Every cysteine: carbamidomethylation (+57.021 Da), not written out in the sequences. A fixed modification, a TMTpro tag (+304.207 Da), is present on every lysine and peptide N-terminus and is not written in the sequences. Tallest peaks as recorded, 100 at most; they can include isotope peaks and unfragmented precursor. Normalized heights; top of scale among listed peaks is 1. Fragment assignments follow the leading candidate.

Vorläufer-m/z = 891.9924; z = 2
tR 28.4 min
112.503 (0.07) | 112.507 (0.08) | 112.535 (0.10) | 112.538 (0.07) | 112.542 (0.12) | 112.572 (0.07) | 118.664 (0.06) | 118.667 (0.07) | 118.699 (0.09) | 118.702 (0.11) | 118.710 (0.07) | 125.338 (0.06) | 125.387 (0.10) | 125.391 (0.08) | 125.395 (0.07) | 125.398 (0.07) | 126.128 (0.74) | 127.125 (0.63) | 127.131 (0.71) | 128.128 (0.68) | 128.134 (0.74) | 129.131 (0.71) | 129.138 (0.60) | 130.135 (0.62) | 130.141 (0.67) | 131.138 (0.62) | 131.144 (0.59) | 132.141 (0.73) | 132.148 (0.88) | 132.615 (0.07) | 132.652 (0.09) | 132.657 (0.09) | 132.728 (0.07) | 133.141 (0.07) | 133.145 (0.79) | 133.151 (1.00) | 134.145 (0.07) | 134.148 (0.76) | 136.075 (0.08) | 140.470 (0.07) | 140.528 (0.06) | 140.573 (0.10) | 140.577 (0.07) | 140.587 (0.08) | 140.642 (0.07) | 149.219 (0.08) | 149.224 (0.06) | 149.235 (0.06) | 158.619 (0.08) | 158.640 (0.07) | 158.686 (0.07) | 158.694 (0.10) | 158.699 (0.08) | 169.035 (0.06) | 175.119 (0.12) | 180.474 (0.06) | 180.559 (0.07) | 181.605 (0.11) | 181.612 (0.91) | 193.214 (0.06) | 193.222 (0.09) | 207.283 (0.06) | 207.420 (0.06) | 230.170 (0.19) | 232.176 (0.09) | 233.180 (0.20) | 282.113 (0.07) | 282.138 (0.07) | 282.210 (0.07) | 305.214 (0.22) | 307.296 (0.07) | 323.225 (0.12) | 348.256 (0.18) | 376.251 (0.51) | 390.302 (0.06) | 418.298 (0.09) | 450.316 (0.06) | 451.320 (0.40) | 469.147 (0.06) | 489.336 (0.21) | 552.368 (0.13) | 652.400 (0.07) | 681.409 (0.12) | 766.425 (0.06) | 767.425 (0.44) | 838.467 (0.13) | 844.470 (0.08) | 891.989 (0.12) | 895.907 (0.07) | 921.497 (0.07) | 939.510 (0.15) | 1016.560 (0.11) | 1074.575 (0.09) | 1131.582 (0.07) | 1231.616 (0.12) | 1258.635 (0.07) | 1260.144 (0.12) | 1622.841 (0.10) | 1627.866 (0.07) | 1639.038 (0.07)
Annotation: 126.128 reporter; 127.125 reporter; 127.131 reporter; 128.128 reporter; 128.134 reporter; 129.131 reporter; 129.138 reporter; 130.135 reporter; 130.141 reporter; 131.138 reporter; 131.144 reporter; 132.141 reporter; 132.148 reporter; 133.141 reporter; 133.145 reporter; 133.151 reporter; 134.145 reporter; 134.148 reporter; 136.075 imm Y; 305.214 tag ion; 348.256 a1+; 376.251 b1+; 451.320 y1+; 489.336 b2+; 552.368 y2+; 652.400 b3+; 681.409 y3+; 767.425 b4+; 838.467 b5+; 844.470 y4+; 891.989 precursor++; 921.497 b6-H2O+; 939.510 b6+; 1016.560 y6+; 1131.582 y7+; 1231.616 b8+
Proposed peptide: ALYDATYETK
Certainty: 99%
Formula: C69[13C]14H129N13[15N]4O25 | Precursor mass error: +0.3 ppm | Matched intensity: 71% | Cleavage: one end was not made by the enzyme | Residues whose order the peaks leave open: none

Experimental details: The sample analysed here came from Homo sapiens. Sample conditions: material: Merkel cell carcinoma cells. Enzyme used for proteolysis: trypsin. Measured on Orbitrap Eclipse (HCD).